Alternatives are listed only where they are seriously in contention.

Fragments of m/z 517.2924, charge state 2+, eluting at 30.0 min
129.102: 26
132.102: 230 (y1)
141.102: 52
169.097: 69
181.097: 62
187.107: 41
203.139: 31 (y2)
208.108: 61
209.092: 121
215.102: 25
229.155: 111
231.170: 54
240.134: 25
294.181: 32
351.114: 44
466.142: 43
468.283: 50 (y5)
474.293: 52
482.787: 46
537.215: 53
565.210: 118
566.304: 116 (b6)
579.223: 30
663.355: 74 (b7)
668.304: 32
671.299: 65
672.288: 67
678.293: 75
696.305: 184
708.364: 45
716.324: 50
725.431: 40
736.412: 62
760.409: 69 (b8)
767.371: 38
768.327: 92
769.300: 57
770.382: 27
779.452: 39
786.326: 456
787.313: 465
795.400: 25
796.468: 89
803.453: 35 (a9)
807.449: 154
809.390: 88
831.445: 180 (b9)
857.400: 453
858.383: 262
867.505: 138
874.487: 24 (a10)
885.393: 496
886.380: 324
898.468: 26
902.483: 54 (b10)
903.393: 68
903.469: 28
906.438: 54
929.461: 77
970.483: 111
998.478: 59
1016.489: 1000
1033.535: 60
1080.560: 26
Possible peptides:
#1 SPRPGAPPAAI, very likely
Modifications: none | Chemical formula: C46H76N14O13 | Calculated mass: 1032.5716 Da | Precursor mass error: -1.3 ppm | Share of listed intensity explained: 12% | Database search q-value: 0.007 | Organism: Homo sapiens | Residues whose order the peaks leave open: S1-A6

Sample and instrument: This sample is of Homo sapiens origin. Experimental condition: strain: C1R.B*07:02; material: B-lymphoblastoid cells; genotype: transfected with HLA-B*07:02; treatment: uninfected; extract: HLA class I peptides immunopurified with W6/32 antibody; fraction: pool 2. Protease digestion: not performed. Note that the instrument was Q Exactive.